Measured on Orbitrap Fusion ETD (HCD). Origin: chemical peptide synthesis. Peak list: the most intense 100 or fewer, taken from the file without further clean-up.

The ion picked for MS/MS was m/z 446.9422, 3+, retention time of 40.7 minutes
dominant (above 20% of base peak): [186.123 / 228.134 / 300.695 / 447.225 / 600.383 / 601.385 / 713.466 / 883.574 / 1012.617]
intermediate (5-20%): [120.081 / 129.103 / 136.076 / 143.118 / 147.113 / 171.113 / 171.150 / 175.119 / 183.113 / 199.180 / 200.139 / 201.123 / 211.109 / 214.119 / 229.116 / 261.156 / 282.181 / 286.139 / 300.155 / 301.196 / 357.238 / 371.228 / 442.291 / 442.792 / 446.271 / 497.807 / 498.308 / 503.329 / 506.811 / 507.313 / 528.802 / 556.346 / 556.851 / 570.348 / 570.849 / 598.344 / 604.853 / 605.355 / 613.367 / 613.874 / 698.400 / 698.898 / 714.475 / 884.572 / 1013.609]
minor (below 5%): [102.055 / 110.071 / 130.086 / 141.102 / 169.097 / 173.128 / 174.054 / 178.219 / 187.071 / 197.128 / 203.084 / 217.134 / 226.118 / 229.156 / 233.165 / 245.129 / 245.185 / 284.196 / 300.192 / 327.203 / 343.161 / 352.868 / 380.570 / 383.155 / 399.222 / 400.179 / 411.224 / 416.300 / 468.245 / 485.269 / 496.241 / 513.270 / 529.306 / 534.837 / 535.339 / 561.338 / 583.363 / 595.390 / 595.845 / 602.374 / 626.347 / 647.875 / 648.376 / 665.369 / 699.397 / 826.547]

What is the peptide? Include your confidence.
{"INVEGLLPSKIR": "99%"}

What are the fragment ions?
imm(E) 102.055, GL-CO internal 143.118, GL internal 171.113, y1 175.119, NV-CO internal 186.123, EG internal 187.071, a2 200.139, VE-CO internal 201.123, b2-NH3 211.109, NV internal 214.119, b2 228.134, VE internal 229.116, GLL internal 284.196, VEG internal 286.139, EGL internal 300.155, y5 2+ 300.695, y5 2+ 13C 301.196, b3 327.203, NVE internal 343.161, y6 2+ 357.238, y10 3+ 371.228, VEGL internal 399.222, NVEG internal 400.179, y3 416.300, y8 2+ 442.291, y8 2+ 13C 442.792, a5 485.269, b5-NH3 496.241, y9-H2O 2+ 497.807, y9-H2O 2+ 13C 498.308, y4 503.329, y9 2+ 506.811, y9 2+ 13C 507.313, b5 513.270, y10 2+ 556.346, y10 2+ 13C 556.851, y5 600.383, y5 13C 601.385, y11-NH3 2+ 604.853, y11-NH3 2+ 13C 605.355, y11 2+ 613.367, y11 2+ 13C 613.874, b6 626.347, y6 713.466, y6 13C 714.475, y7 826.547, y8 883.574, y8 13C 884.572, y9 1012.617, y9 13C 1013.609